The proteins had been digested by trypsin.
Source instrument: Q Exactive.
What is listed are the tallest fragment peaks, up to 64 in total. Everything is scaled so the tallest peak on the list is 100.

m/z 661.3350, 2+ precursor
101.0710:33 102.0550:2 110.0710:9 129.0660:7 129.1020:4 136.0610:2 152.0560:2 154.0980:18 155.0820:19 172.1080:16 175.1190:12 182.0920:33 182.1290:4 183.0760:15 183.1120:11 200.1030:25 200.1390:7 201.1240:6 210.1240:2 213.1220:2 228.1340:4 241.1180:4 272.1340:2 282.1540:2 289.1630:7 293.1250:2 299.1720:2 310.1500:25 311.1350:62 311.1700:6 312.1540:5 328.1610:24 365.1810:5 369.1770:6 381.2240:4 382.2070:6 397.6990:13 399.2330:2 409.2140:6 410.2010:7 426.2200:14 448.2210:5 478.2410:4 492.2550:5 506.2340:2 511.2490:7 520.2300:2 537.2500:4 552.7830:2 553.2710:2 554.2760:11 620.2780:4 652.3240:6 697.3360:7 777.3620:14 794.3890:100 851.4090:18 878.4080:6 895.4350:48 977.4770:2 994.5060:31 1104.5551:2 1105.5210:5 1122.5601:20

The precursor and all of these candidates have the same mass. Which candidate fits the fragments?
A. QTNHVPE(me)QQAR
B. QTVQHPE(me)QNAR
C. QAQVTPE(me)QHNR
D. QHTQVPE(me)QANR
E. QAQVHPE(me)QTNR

The answer is C. Matched b and y ions stand at 1 for A, 1 for B, 13 for C, 2 for D and 8 for E.

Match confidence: 90%
Interpreted peaks: y1 at 175.1190, y2 at 289.1630, y3 at 426.2200, y4 at 554.2760, y5 at 697.3360, y6 at 794.3890, y6++ at 397.6990, y7 at 895.4350, y7++ at 448.2210, y8 at 994.5060, y9 at 1122.5601, b2 at 200.1030, b3 at 328.1610, y2-NH3 at 272.1340, y4-NH3 at 537.2500, y6-NH3 at 777.3620, y7-NH3 at 878.4080, y8-NH3 at 977.4770, y9-H2O at 1104.5551, y9-H2O++ at 552.7830, y9-NH3++ at 553.2710, b2-H2O at 182.0920, b2-NH3 at 183.0760, b3-H2O at 310.1500, b3-NH3 at 311.1350, b4-H2O at 409.2140, b4-NH3 at 410.2010, b5-NH3 at 511.2490, a1 at 101.0710, a2 at 172.1080, prec-H2O++ at 652.3240, internal VT-H2O at 183.1120, internal QV-CO at 200.1390, internal VT at 201.1240, internal PE(me)-CO at 213.1220, internal QV at 228.1340, internal PE(me) at 241.1180, internal AQV at 299.1720, internal PE(me)Q at 369.1770, internal PE(me)QH at 506.2340, internal PE(me)QHN at 620.2780, imm H at 110.0710